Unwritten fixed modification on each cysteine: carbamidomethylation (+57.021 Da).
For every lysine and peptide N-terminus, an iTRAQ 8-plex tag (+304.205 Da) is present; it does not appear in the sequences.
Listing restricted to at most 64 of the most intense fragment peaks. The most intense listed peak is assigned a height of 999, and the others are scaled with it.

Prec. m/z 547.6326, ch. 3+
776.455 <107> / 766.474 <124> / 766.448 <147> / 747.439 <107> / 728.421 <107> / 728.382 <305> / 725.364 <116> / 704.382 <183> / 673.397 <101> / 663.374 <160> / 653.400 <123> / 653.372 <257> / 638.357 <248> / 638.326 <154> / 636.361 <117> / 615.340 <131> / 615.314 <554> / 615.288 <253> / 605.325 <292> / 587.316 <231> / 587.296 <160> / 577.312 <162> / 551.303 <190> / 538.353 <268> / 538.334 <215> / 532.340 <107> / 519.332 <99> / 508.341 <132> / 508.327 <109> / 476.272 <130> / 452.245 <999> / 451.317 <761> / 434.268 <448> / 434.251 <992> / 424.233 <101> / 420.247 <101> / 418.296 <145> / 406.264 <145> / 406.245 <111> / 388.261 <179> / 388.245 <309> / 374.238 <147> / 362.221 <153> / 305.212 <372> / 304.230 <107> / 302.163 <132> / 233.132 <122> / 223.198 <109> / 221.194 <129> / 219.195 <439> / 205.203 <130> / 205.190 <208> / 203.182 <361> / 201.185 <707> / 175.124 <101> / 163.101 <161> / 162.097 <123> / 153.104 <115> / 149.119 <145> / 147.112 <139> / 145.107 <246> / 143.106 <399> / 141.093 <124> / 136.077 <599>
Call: M[+15.9949]YLM[+15.9949]LDSK (confidence 0.99)
PTMs: oxidation on M1 and oxidation on M4 | Precursor error: -0.9 ppm | Protein: Signal transducer and activator of transcription (STAT1, A0ABI7ZKF4) | Position in protein: 337-344 | Stretches of unproven order: none
Matched peaks: 451.317: y1; 538.353: y2; 653.372: y3; 766.448: y4; 452.245: b1; 615.314: b2; 728.382: b3; 636.361: y3-NH3; 587.316: a2; 136.077: imm(Y); 305.212: whole tag

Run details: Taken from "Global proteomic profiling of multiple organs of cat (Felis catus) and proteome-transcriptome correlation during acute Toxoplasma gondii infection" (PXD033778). Sample source (organism): Felis catus. Recorded for this sample: time: 7 days post-infection. For digestion, trypsin was used. Spectra from TripleTOF 5600.